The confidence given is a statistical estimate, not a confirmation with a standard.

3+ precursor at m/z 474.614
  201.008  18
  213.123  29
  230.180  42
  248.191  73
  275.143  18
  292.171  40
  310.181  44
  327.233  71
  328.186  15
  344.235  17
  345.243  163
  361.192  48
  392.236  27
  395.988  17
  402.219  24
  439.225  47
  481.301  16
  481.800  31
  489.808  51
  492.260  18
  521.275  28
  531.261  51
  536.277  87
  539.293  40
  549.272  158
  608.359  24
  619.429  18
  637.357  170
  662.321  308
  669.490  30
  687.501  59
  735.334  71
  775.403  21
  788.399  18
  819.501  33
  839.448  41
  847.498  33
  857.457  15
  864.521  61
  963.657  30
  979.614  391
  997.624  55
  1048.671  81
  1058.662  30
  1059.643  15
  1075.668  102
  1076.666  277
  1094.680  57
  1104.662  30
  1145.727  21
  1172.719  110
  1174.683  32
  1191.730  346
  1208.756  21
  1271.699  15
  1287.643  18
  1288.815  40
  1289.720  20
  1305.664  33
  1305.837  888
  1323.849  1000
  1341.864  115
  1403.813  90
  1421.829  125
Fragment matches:
* 230.180 = y2-H2O
* 248.191 = y2
* 275.143 = b2-NH3
* 292.171 = b2
* 327.233 = y3-H2O
* 345.243 = y3
* 361.192 = b3-H3PO4
* 637.357 = b6-H3PO4
* 687.501 = y6
* 735.334 = b6
* 847.498 = b8-H3PO4
* 963.657 = y9
* 979.614 = b9-H3PO4
* 1076.666 = b10-H3PO4
* 1271.699 = b11
* 1421.829 = p
Candidate: R(+6)ES(ph)GGR(+6)PIK(+4)PPK(+4) [0.99]
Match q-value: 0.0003
Measured neutral mass: 1420.820 Da
Stretches of unproven order: R1-E2, G4-R6, P7-K9

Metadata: Organism of origin: Homo sapiens. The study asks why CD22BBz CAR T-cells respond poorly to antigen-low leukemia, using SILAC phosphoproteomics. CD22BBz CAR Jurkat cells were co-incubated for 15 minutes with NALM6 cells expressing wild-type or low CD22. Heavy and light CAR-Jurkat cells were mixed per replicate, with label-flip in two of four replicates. The digestion used trypsin. Source instrument: Q Exactive HF-X. Peaks come from MaxQuant's processed lists, in which most multiply charged fragments are given as 1+.